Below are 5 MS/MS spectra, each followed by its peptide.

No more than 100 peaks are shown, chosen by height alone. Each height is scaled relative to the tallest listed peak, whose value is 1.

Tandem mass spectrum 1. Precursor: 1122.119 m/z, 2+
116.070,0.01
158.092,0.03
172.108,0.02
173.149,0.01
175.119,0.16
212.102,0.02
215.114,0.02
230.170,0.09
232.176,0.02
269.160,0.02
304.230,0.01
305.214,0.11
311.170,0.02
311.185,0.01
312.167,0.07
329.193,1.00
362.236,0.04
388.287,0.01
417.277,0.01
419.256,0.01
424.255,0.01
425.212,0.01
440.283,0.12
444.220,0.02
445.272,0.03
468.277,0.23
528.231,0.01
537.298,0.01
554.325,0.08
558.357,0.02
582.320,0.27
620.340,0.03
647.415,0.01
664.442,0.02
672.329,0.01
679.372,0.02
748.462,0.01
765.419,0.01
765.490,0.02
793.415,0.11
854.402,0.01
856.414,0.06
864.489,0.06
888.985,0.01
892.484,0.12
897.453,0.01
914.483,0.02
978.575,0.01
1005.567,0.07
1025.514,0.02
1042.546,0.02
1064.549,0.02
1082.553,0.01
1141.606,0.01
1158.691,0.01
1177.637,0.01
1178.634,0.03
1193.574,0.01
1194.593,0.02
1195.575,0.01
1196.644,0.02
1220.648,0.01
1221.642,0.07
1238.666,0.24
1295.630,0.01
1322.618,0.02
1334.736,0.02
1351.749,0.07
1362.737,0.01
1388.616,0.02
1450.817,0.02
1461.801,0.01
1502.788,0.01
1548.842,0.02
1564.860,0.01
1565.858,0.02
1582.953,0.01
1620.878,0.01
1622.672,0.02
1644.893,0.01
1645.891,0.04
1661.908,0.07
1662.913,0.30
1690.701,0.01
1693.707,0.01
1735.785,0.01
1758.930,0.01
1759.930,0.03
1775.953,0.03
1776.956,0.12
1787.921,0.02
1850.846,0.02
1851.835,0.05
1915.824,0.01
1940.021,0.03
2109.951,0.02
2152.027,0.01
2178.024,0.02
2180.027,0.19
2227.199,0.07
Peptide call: [+304.2071]-YNPNVLPVQC[+45.9877]TGK[+304.2071]R (90%)
Protein: Sodium/potassium-transporting ATPase subunit beta-1 (Atp1b1, P14094)
Taxon: Mus musculus
Measured neutral mass: 2242.223 Da
Marked peaks:
158.092 → y1-NH3
175.119 → y1
305.214 → whole tag
311.170 → internal PNV
424.255 → internal PNVL
425.212 → internal NPNV
440.283 → a1
468.277 → b1
554.325 → a2
582.320 → b2
647.415 → y3-NH3
664.442 → y3
679.372 → b3
748.462 → y4-NH3
765.419 → a4
765.490 → y4
793.415 → b4
864.489 → a5
892.484 → b5
897.453 → y5-NH3
914.483 → y5
1005.567 → b6
1025.514 → y6-NH3
1042.546 → y6
1141.606 → y7
1220.648 → y8-H2O
1221.642 → y8-NH3
1238.666 → y8
1351.749 → y9
1450.817 → y10
1564.860 → y11
1644.893 → y12-NH3
1661.908 → y12
1758.930 → y13-NH3
1775.953 → y13

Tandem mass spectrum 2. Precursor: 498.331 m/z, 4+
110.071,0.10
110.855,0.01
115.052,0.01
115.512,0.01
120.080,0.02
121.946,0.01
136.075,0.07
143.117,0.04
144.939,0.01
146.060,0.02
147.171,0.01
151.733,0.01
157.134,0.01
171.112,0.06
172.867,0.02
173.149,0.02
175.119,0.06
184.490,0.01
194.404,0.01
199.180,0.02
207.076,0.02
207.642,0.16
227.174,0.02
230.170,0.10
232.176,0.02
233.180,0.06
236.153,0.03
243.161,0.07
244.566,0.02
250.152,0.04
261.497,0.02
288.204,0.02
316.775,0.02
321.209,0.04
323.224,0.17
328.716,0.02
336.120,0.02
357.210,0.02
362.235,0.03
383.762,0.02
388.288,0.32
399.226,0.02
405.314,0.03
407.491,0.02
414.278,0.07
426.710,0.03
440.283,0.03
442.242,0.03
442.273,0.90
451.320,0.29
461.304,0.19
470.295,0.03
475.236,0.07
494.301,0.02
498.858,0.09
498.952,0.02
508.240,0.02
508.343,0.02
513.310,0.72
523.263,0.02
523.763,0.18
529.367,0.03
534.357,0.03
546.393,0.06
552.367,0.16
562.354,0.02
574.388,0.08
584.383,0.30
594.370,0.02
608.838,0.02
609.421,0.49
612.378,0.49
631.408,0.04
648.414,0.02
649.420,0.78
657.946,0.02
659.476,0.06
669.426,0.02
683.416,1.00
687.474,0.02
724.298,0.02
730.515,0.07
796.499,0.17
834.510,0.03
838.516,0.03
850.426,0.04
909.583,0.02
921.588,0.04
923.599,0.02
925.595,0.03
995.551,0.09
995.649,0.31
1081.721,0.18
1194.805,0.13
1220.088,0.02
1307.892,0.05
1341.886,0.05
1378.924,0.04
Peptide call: [TMTpro]-HAVALLK[TMTpro]PTK[TMTpro] (99%)
Monoisotopic mass: 1989.2921 Da
Explained intensity: 64%
Backbone bonds with an ion: 9 of 9
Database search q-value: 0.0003
Protein: Ubiquinone biosynthesis monooxygenase COQ6, mitochondrial (Coq6, Q8R1S0)
Taxon: Mus musculus
Measured neutral mass: 1989.295 Da
Residues whose order the peaks leave open: none
Marked peaks:
110.071 → imm(H)
143.117 → internal AV-CO
171.112 → internal AV
199.180 → internal LL-CO
227.174 → internal LL
414.278 → a1
442.273 → b1
451.320 → y1
513.310 → b2
534.357 → y2-H2O
546.393 → internal LK[TMTpro]
552.367 → y2
584.383 → a3
594.370 → b3-H2O
612.378 → b3
631.408 → y3-H2O
649.420 → y3
659.476 → internal LLK[TMTpro]
683.416 → b4
730.515 → internal ALLK[TMTpro]
796.499 → b5
909.583 → b6
995.649 → precursor^2
1081.721 → y4
1194.805 → y5
1307.892 → y6
1341.886 → b7
1378.924 → y7

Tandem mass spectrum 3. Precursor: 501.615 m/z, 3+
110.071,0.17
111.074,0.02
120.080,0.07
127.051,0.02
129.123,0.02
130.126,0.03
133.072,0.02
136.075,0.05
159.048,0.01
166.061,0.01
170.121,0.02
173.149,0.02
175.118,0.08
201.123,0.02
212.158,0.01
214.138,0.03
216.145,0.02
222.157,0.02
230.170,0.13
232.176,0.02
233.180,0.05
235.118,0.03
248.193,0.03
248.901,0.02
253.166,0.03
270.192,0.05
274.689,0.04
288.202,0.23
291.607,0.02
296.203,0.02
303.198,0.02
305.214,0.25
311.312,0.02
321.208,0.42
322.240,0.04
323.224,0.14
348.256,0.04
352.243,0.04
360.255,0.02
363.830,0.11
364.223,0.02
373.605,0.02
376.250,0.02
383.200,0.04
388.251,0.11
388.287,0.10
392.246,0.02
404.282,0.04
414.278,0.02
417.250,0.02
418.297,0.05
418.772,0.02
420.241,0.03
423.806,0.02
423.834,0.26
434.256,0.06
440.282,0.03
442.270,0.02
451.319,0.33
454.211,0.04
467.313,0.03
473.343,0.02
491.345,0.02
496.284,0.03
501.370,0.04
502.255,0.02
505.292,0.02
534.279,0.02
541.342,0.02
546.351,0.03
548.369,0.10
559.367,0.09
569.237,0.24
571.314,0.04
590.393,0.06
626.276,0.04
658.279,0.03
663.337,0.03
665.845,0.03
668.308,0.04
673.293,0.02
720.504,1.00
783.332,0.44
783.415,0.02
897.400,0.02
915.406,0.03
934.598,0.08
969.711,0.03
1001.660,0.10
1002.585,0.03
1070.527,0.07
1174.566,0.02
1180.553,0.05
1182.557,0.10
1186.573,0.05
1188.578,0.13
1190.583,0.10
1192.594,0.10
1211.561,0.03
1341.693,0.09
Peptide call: [+304.2071]-C[+45.9877]DVDIRK[+304.2071] (85%)
Measured neutral mass: 1501.823 Da
Marked peaks:
305.214 → whole tag
352.243 → y3-NH3^2
451.319 → y1
454.211 → b1
569.237 → b2
590.393 → y2-NH3
668.308 → b3
720.504 → y3
783.332 → b4
934.598 → y5

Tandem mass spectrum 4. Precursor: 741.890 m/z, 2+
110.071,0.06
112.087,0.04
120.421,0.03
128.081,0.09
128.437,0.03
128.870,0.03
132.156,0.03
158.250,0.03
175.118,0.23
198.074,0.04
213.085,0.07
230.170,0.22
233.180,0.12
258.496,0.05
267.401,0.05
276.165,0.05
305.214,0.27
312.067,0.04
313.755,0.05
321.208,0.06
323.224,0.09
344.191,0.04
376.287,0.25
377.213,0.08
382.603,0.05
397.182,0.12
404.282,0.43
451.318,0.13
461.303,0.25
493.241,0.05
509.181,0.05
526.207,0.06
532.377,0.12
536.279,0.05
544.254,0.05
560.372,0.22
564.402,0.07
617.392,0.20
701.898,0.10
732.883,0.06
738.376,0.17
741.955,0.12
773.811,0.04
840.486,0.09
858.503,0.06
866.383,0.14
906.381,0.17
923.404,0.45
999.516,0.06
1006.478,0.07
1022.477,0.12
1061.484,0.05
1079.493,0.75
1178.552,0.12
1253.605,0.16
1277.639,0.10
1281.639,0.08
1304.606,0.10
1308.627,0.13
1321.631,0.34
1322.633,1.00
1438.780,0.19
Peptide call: [+304.2071]-VGVGPGSVC[+45.9877]TTR (90%)
Protein: GMP reductase 1 (Gmpr, Q9DCZ1)
Taxon: Mus musculus
Measured neutral mass: 1481.765 Da
Marked peaks:
112.087 → imm(R-NH3)
175.118 → y1
276.165 → y2
305.214 → whole tag
376.287 → a1
377.213 → y3
404.282 → b1
461.303 → b2
509.181 → y4-NH3
526.207 → y4
532.377 → a3
560.372 → b3
617.392 → b4
732.883 → precursor-H2O^2
840.486 → b7-H2O
858.503 → b7
866.383 → y8
906.381 → y9-NH3
923.404 → y9
1022.477 → y10
1061.484 → y11-H2O
1079.493 → y11

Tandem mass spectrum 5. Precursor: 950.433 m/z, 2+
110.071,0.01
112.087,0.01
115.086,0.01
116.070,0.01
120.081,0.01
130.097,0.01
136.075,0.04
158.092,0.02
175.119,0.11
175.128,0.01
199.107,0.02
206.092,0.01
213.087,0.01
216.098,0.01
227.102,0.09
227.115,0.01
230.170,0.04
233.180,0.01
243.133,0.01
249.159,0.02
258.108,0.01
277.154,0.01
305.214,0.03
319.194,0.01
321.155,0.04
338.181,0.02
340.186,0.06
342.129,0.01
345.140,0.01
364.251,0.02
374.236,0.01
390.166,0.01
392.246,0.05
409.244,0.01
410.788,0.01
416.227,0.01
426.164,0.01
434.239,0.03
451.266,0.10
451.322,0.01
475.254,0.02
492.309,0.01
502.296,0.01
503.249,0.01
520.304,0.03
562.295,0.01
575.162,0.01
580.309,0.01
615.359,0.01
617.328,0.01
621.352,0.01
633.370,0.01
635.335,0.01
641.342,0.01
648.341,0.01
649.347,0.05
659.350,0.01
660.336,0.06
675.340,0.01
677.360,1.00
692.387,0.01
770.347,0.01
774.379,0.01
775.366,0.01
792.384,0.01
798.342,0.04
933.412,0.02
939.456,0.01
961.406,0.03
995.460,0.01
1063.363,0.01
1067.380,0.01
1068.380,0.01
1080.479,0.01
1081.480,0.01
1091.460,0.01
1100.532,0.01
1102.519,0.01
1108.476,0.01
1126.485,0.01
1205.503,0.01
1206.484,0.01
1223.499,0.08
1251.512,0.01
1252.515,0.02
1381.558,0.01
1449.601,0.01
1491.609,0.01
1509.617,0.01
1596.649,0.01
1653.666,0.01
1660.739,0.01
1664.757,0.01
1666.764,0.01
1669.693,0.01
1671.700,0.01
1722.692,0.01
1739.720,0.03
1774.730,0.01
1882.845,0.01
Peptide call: [+304.2071]-SQEC[+45.9877]YFDPELYR (90%)
Protein: Laminin subunit gamma-1 (Lamc1, P02468)
Taxon: Mus musculus
Measured neutral mass: 1898.851 Da
Marked peaks:
112.087 → imm(R-NH3)
120.081 → imm(F)
136.075 → imm(Y)
158.092 → y1-NH3
175.119 → y1
199.107 → internal PE-CO
213.087 → internal DP
227.102 → internal PE
243.133 → internal EL
249.159 → internal LY-CO
258.108 → internal QE
277.154 → internal LY
305.214 → whole tag
321.155 → y2-NH3
338.181 → y2
340.186 → internal PEL
342.129 → internal DPE
364.251 → a1
392.246 → b1
426.164 → internal YFD
434.239 → y3-NH3
451.266 → y3
492.309 → a2
502.296 → b2-H2O
503.249 → internal PELY
520.304 → b2
562.295 → y4-H2O
575.162 → internal C[+45.9877]YFD
580.309 → y4
621.352 → a3
649.347 → b3
659.350 → y5-H2O
660.336 → y5-NH3
677.360 → y5
770.347 → a4
774.379 → y6-H2O
775.366 → y6-NH3
792.384 → y6
798.342 → b4
933.412 → a5
939.456 → y7
961.406 → b5
1080.479 → a6
1102.519 → y8
1108.476 → b6
1206.484 → b7-NH3
1223.499 → b7
1251.512 → y9
1449.601 → b9

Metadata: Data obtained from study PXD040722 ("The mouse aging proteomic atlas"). Origin (species): Mus musculus. Digestion of the proteins employed trypsin. Spectra from Orbitrap Fusion Lumos.